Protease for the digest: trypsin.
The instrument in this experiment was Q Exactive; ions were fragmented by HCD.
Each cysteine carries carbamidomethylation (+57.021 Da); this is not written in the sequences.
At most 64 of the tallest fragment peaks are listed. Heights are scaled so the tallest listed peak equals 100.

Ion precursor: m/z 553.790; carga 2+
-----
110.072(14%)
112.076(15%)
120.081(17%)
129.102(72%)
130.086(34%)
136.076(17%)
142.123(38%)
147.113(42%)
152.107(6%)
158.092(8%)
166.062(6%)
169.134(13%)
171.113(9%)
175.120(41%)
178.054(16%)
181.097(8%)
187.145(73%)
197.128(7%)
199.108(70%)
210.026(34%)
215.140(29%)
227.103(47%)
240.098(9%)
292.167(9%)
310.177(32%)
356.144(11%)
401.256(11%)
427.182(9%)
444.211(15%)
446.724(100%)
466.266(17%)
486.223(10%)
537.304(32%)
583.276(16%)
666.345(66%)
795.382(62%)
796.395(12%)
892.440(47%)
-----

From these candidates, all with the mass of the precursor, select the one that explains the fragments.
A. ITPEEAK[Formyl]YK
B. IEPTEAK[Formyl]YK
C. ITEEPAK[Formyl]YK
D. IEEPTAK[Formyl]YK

ITPEEAK[Formyl]YK, labeled A. Match counts for b and y ions: 9 for A, 5 for B, 7 for C and 4 for D.

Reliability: strong
Interpreted peaks: 446.724 = y7 2+ | 187.145 = a2 | 129.102 = y1-H2O | 199.108 = int. TP | 666.345 = y5 | 795.382 = y6 | 892.440 = y7 | 227.103 = int. PE | 147.113 = y1 | 130.086 = y1-NH3 | 537.304 = y4 | 310.177 = y2 | 215.140 = b2 | 466.266 = y3 | 136.076 = immonium Y | 583.276 = int. PEEAK[Formyl] | 356.144 = int. PEE | 486.223 = int. EEAK[Formyl] | 427.182 = int. PEEA | 171.113 = int. TP-CO | 292.167 = y2-H2O | 181.097 = int. TP-H2O | 197.128 = b2-H2O